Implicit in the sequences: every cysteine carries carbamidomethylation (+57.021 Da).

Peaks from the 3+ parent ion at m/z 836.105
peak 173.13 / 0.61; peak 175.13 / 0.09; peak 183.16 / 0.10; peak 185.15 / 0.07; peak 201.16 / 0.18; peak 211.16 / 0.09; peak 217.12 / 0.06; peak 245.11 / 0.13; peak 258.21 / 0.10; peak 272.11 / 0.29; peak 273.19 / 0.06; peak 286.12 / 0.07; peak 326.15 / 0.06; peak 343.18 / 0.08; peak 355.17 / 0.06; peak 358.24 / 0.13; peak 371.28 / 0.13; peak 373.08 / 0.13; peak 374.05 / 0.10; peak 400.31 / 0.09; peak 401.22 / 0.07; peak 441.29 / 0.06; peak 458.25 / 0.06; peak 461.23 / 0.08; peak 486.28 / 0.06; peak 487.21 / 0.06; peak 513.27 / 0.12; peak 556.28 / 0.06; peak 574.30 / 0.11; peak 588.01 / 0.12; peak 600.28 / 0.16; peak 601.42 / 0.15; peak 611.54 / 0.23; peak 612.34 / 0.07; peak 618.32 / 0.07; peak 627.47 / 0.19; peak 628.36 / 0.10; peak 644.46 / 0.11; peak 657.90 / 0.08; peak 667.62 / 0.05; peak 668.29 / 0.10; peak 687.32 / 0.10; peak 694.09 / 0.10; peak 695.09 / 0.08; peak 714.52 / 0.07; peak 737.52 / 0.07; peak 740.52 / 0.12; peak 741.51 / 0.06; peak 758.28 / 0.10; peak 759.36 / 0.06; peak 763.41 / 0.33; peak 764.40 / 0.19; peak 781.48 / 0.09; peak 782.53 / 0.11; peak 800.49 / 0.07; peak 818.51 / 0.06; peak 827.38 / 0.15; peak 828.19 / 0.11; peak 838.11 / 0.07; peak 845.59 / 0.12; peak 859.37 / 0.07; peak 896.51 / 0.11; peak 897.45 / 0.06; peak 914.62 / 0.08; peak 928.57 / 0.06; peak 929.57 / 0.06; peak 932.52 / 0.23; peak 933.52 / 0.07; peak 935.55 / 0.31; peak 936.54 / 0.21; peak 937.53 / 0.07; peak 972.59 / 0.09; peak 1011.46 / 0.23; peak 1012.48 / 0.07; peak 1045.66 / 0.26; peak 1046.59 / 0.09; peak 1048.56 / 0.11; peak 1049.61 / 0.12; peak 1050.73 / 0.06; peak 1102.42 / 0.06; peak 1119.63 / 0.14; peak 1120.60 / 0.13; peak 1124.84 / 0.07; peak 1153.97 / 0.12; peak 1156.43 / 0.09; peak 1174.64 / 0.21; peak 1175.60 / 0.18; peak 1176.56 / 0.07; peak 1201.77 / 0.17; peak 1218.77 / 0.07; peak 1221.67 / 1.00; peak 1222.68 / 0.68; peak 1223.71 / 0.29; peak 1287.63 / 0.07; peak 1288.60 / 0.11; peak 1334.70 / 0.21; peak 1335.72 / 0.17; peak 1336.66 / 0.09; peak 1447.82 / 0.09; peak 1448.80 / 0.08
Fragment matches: 763.41 y6, 935.55 y8, 272.11 y2 or b3, 936.54 y8 isotope, 1174.64 b11, 764.40 y6 isotope, 1175.60 b11 isotope, 600.28 y5, 827.38 b16-H2O++, 1119.63 y10, 371.28 b4, 588.01 b11++, 513.27 y4, 644.46 b12++, 1048.56 y9, 694.09 b13++, 175.13 y1, 400.31 y3, 1287.63 b12, 1218.77 y11
Candidate: TGLVMQETEQGLVALTAYSLQPR picked at isotope +1
Certainty: probable
Mods: none
Elemental formula: C109H181N29O36S
Theoretical neutral mass: 2504.2945 Da
Backbone bonds with an ion: 11 of 22
Taxon: Homo sapiens
Observed mass: 2505.293 Da (M+1 peak)

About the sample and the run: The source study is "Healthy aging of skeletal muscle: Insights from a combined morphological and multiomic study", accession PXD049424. Source species: Homo sapiens. Label-free proteomic profiling of healthy human skeletal muscle biopsies from two groups, to describe molecular differences in muscle under physiological conditions. The proteomes of the two groups were compared as part of a combined morphological, transcriptomic and proteomic study. Conditions of this sample: material: skeletal muscle biopsy; clinical group: healthy (no neuromuscular disorder); extract: whole tissue protein lysate, tryptic digest. Proteins were proteolysed with trypsin. The spectra come from Orbitrap Fusion Lumos, and fragmentation was by HCD. Low-resolution MS/MS; allow 0.5 m/z on fragment masses.